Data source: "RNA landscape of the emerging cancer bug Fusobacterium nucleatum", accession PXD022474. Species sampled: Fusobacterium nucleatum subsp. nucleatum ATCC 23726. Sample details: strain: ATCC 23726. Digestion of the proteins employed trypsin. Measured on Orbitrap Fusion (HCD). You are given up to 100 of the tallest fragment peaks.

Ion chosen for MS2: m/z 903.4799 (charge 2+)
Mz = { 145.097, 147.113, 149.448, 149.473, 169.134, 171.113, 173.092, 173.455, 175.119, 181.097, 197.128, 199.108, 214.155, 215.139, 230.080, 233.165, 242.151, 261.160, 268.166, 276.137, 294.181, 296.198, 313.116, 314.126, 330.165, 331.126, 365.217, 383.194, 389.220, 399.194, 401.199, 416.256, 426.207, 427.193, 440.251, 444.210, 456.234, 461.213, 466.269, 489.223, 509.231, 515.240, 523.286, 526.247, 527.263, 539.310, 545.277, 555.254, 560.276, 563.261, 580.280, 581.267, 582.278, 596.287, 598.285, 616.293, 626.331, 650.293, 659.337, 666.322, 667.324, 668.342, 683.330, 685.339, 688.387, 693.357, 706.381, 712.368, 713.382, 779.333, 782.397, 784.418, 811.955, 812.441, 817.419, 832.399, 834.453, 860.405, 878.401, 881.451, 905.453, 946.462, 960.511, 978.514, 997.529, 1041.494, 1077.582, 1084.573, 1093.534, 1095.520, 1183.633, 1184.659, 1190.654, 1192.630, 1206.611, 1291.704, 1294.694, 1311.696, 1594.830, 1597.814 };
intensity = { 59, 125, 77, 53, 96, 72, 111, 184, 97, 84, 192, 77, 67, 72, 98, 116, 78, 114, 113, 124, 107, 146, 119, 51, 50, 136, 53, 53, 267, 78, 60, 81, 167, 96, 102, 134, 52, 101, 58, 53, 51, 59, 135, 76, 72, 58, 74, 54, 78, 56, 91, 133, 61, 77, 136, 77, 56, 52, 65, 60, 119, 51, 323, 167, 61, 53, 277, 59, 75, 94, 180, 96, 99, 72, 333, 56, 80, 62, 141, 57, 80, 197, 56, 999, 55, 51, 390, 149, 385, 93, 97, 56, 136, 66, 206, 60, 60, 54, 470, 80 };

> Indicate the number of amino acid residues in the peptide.
The peptide is 17 residues long.

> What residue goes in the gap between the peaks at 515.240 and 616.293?
A residue mass of 101.048, that of threonine (T), matches the observed gap of 101.053.

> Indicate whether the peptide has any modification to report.
Yes, namely carbamidomethylation on C12.

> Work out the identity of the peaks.
a_2+: 145.10
y_1+: 147.11
b_2+: 173.09
b_3-H2O+: 268.17
y_2+: 294.18
VPV internal: 296.20
DNT-H2O internal: 313.12
TID internal: 330.17
DNT internal: 331.13
y_3+: 365.22
b_4-H2O+: 383.19
b_4+: 401.20
TIDN internal: 444.21
y_4+: 466.27
b_5+: 515.24
y_5+: 523.29
b_6-H2O+: 598.29
b_6+: 616.29
y_7+: 782.40
y_15++: 817.42
y_8+: 881.45
y_9-H2O+: 960.51
y_9+: 978.51
y_10+: 1077.58
y_11+: 1190.65
y_12+: 1291.70

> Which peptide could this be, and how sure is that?
#1 ATIDNTIVPVVC[Carbamidomethyl]GTAFK, probability 99%

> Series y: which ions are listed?
y1, y2, y3, y4, y5, y7, y8, y9, y10, y11, y12 and y15.

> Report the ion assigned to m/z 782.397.
m/z 782.397 represents y_7+, namely the last 7 residues (VCGTAFK), charge 1+.